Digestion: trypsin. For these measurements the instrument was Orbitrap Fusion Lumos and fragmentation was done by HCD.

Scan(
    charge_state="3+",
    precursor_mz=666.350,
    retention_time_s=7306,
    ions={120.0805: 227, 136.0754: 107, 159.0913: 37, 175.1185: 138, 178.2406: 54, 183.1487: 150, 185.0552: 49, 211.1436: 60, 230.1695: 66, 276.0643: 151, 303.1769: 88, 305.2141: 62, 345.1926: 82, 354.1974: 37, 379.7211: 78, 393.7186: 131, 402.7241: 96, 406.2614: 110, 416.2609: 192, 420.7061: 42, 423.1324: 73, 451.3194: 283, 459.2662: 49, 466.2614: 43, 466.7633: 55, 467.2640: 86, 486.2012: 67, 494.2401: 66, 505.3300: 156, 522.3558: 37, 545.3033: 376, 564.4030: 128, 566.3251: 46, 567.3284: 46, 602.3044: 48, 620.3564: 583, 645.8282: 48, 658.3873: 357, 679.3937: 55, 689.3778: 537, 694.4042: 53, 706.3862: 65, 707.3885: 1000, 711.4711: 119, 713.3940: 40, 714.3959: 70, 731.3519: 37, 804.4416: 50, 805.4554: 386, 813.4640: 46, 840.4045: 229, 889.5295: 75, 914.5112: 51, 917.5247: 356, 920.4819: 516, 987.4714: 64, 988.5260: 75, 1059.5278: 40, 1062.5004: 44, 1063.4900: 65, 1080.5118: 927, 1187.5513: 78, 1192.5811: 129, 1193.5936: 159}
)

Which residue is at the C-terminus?
R = arginine.

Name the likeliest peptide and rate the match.
(+304.21)-TVDSPIC(+57.02)DFLELQR
Confidence: 0.99
Other possibilities: -

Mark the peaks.
707.3885: b4
1080.5118: y8
620.3564: b3
689.3778: b4-H2O
920.4819: y7
805.4554: y6
545.3033: y4
658.3873: y5
917.5247: b6
120.0805: imm F
416.2609: y3
1193.5936: y9
505.3300: b2
276.0643: int C(+57.02)D
183.1487: int PI-CO
175.1185: y1
1192.5811: b8
406.2614: b1
303.1769: y2
889.5295: a6
423.1324: int C(+57.02)DF
486.2012: int PIC(+57.02)D
1063.4900: y8-NH3
305.2141: tag ion
211.1436: int PI
679.3937: a4
804.4416: b5
645.8282: y10++
1062.5004: y8-H2O

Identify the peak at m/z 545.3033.
The peak at m/z 545.3033 is assigned to y4, which represents the last 4 residues (ELQR), charge 1+.